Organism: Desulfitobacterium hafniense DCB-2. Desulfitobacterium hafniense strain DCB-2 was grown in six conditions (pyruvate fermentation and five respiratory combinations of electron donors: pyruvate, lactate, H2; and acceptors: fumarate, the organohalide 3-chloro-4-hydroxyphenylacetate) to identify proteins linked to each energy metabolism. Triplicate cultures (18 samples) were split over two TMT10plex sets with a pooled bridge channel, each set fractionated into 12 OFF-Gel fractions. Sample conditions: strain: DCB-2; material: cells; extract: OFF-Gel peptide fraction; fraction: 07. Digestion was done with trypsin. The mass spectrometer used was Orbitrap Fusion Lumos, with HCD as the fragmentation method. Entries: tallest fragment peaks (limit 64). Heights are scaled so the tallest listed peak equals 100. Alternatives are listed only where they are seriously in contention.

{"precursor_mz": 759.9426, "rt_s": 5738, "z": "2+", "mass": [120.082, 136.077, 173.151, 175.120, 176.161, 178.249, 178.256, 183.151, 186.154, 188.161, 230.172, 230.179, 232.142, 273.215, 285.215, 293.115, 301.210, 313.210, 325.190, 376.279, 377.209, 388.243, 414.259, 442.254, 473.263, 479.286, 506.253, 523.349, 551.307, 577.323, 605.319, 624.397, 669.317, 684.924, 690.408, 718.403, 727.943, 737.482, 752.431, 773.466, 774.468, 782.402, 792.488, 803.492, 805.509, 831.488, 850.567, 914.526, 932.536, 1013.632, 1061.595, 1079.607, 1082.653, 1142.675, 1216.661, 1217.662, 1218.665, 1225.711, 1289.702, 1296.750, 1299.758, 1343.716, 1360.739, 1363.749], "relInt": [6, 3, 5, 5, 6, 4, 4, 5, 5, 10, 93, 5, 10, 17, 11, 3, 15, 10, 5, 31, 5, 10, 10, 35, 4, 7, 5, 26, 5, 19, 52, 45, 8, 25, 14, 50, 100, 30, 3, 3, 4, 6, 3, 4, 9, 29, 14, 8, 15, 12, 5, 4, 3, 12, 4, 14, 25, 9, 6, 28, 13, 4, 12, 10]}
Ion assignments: 376.279 is y1, 523.349 is y2, 624.397 is y3, 737.482 is y4, 850.567 is y5, 1013.632 is y6, 1142.675 is y7, 377.209 is b1, 506.253 is b2, 669.317 is b3, 782.402 is b4, 442.254 is b2-CH4SO, 605.319 is b3-CH4SO, 718.403 is b4-CH4SO, 831.488 is b5-CH4SO, 932.536 is b6-CH4SO, 1079.607 is b7-CH4SO, 727.943 is precursor-CH4SO^2, 120.082 is imm. F, 136.077 is imm. Y, 230.172 is intact tag
Sequence: [TMT6plex]-M[Oxidation]EYIITFK[TMT6plex]
ID confidence: 99%
Alternative assignments: nothing close
Mods: a TMT 6/10/11-plex tag on the N-terminus, oxidation on M1 and a TMT 6/10/11-plex tag on K8 | Share of listed intensity explained: 60% | Cleavages seen: 7 of 7 | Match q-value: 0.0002 | Observed mass: 1517.871 Da | Residues the ladder does not order: none